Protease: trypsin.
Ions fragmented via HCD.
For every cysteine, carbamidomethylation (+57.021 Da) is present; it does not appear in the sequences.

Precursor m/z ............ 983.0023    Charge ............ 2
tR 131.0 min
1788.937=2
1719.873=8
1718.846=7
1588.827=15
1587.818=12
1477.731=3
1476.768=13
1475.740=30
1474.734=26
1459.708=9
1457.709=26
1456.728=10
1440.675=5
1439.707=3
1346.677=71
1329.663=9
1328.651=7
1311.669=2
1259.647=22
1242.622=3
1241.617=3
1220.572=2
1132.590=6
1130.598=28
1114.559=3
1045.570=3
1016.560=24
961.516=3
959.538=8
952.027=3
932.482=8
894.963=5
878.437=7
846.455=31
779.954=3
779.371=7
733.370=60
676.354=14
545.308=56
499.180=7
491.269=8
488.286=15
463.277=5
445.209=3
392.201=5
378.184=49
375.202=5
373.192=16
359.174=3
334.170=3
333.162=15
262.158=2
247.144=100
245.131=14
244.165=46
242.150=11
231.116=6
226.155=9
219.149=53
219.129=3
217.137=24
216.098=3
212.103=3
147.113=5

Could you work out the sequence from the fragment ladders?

The precursor at m/z 983.0023 with charge 2+ has a neutral mass of 1963.990 Da.

We read the y series from the C-terminus, starting from water plus a proton (19.018):
y1 147.113: +128.095 = K
y2 244.165: +97.052 = P
y4 488.286: +244.121 = a gap that may be F + P, or L/I + M (this step gives no order)
y5 545.308: +57.022 = G
y6 676.354: +131.046 = M
y7 733.370: +57.016 = G
y8 846.455: +113.085 = L/I
y9 959.538: +113.083 = L/I
y10 1016.560: +57.022 = G
y11 1130.598: +114.038 = N
y12 1259.647: +129.049 = E
y13 1346.677: +87.030 = S
y14 1474.734: +128.057 = Q
y15 1587.818: +113.084 = L/I
y16 1718.846: +131.028 = M
From the final y ion to the full peptide (MH+): 246.15 = a gap that may be F + V (this step gives no order)

b ladder, starting at 1.007 for a proton, read from the N-terminus:
b2 247.144: +246.137 = a gap that may be F + V (this step gives no order)
b3 378.184: +131.040 = M
b4 491.269: +113.085 = L/I

Together the steps give [246.137 Da]MLQSENGLLGMG[244.121 Da]PK, with each open stretch written as its mass. Mass does not tell L from I, so L stands for either.

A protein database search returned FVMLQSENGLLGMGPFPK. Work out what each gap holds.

246.137: FV, 246.137 by calculation
244.121: PF, 244.121 by calculation
Total: 1963.990 Da calculated, 1963.990 Da from the precursor.

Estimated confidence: 0.99
Interpreted peaks:
* 247.14 = b2
* 1346.68 = y13
* 733.37 = y7
* 545.31 = y5
* 219.15 = a2
* 378.18 = b3
* 244.17 = y2
* 846.46 = y8
* 1475.74 = y14 isotope
* 1130.60 = y11
* 1474.73 = y14
* 1457.71 = y14-NH3
* 1016.56 = y10
* 217.14 = int ML-CO
* 1259.65 = y12
* 373.19 = int MLQ
* 488.29 = y4
* 1588.83 = y15 isotope
* 676.35 = y6
* 245.13 = int ML
* 1587.82 = y15
* 242.15 = int LQ
* 1456.73 = y14-H2O
* 1459.71 = b14-H2O
* 226.16 = y2-H2O
* 491.27 = b4
* 959.54 = y9
* 1718.85 = y16
* 231.12 = int VM
* 463.28 = a4
* 147.11 = y1
* 1242.62 = y12-NH3
* 216.10 = int QS
* 359.17 = int LGMG